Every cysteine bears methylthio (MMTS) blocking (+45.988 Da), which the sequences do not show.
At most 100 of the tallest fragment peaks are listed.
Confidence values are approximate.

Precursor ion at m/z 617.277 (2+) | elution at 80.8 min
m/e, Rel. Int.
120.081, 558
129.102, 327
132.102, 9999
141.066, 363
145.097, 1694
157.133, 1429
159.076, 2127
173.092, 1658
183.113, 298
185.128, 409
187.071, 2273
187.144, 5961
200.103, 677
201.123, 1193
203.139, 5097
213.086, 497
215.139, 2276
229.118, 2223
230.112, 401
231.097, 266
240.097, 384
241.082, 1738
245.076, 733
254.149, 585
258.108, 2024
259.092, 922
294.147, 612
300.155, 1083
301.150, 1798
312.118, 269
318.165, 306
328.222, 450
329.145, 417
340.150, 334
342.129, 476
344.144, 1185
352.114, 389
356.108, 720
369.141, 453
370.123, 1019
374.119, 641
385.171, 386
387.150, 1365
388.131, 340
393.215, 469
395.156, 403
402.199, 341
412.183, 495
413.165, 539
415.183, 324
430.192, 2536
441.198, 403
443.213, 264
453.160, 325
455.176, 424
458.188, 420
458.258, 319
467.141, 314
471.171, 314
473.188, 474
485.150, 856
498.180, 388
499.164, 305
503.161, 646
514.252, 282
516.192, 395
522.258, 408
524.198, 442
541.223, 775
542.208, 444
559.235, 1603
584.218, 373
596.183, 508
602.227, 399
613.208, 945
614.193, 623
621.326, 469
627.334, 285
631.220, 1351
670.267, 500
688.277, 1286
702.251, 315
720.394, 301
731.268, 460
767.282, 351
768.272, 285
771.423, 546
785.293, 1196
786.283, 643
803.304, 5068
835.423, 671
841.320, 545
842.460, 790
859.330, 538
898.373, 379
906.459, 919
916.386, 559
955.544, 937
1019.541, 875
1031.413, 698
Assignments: 132.102: y1 | 203.139: y2 | 318.165: y3 | 173.092: b2 | 301.150: b3 | 430.192: b4 | 559.235: b5 | 688.277: b6 | 803.304: b7 | 916.386: b8 | 1031.413: b9 | 185.128: y2-H2O | 300.155: y3-H2O | 412.183: b4-H2O | 413.165: b4-NH3 | 541.223: b5-H2O | 542.208: b5-NH3 | 670.267: b6-H2O | 785.293: b7-H2O | 786.283: b7-NH3 | 898.373: b8-H2O | 145.097: a2 | 402.199: a4 | 329.145: internal AQE | 344.144: internal DLD | 356.108: internal EED-H2O | 369.141: internal QEE-H2O | 374.119: internal EED | 387.150: internal QEE | 415.183: internal DLDA | 458.188: internal AQEE | 473.188: internal EDLD | 503.161: internal EEED | 516.192: internal QEEE
Call: TAQEEEDLDAL 0.99
Mods: none; Calculated monoisotopic mass: 1232.5408 Da; Intensity explained: 48%; Bonds covered: 9 of 10; Residues the ladder does not order: T1-A2

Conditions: The sample material stems from Marchantia polymorpha. For digestion, trypsin was used. The fragmentation method was HCD, and the measurements were made on Orbitrap Exploris 480.